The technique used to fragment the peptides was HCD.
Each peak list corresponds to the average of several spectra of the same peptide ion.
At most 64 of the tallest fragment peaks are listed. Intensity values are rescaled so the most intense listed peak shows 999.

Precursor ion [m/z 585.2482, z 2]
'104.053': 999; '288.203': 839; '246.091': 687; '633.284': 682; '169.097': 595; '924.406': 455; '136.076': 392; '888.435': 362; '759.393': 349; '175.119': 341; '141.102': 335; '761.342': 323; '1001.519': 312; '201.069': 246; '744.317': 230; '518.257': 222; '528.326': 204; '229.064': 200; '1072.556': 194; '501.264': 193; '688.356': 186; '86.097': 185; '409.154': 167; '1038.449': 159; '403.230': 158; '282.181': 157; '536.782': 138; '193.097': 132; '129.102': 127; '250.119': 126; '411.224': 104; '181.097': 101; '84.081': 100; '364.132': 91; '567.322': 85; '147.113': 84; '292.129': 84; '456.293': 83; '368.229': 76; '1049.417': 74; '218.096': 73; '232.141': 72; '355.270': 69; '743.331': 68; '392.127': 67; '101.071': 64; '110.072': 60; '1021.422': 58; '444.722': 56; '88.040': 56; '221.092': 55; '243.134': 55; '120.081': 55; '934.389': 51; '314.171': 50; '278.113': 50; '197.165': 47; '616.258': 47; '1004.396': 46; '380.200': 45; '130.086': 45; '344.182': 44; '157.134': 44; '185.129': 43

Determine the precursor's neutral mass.
The calculation (m/z − 1.00728) × 2 returns 1168.482 Da.

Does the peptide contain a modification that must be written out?
Yes; deamidation on N5.

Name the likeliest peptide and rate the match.
#1 MNYQN[Deamidated]DDLR [0.99]

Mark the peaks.
ion	m/z
y1 +R	175.119
y2 +L	288.203
y3 +D	403.230
y4 +D	518.257
y5 +N[Deamidated]	633.284
y6 +Q	761.342
y7 +Y	924.406
y8 +N	1038.449
b2 +MN	246.091
b3 +Y	409.154
y5-NH3	616.258
y6-H2O	743.331
y6-NH3	744.317
y8-NH3	1021.422
b2-NH3	229.064
b3-NH3	392.127
a2	218.096
int(NY-CO)	250.119
int(NY)	278.113
int(YQ)	292.129
immonium L/I	86.097
immonium D	88.040
immonium Q	101.071
immonium M	104.053
immonium Y	136.076